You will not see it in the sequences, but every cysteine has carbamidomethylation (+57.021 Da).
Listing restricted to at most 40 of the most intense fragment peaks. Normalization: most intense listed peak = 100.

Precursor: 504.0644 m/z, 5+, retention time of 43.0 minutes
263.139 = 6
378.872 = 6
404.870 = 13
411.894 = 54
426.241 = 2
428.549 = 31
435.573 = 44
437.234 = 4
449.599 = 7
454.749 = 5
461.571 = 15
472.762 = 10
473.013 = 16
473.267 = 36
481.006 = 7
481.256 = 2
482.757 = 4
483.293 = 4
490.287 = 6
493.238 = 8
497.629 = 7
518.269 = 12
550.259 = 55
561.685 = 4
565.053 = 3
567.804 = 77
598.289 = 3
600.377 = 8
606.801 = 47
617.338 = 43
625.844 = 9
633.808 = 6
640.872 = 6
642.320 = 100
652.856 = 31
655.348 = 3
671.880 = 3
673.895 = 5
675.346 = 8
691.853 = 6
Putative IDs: {"HGRQNTLLDVVAINDSGGVKQASH": 0.90}
Elemental formula: C105H174N36O36
Calculated mass: 2515.2891 Da
Explained intensity: 82%
From protein: Glyceraldehyde-3-phosphate dehydrogenase A, chloroplastic (GAPA, P50362)
Residues: 57-80
Taxon: Chlamydomonas reinhardtii
Neutral mass: 2515.286 Da
Specificity: one end was not made by the enzyme
Assignments:
493.238 y10^2
550.259 y11^2
606.801 y12^2
404.870 y12^3
642.320 y13^2
428.549 y13^3
691.853 y14^2
461.571 y14^3
518.269 b9^2
567.804 b10^2
378.872 b10^3
617.338 b11^2
411.894 b11^3
652.856 b12^2
435.573 b12^3
473.267 b13^3
598.289 y12-NH3^2
633.808 y13-NH3^2

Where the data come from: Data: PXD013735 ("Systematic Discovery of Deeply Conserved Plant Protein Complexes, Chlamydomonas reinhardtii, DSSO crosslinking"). This sample is of Chlamydomonas reinhardtii origin. Experimental condition: run type: fraction series; strain: UTEX 90; material: whole-cell native extract; treatment: DSSO crosslinking (0.5 mM, 1 hour); extract: size exclusion chromatography fraction of native extract; fraction: SEC fraction 19. The digesting enzyme was chymotrypsin. For these measurements the instrument was Orbitrap Fusion Lumos and fragmentation was done by CID.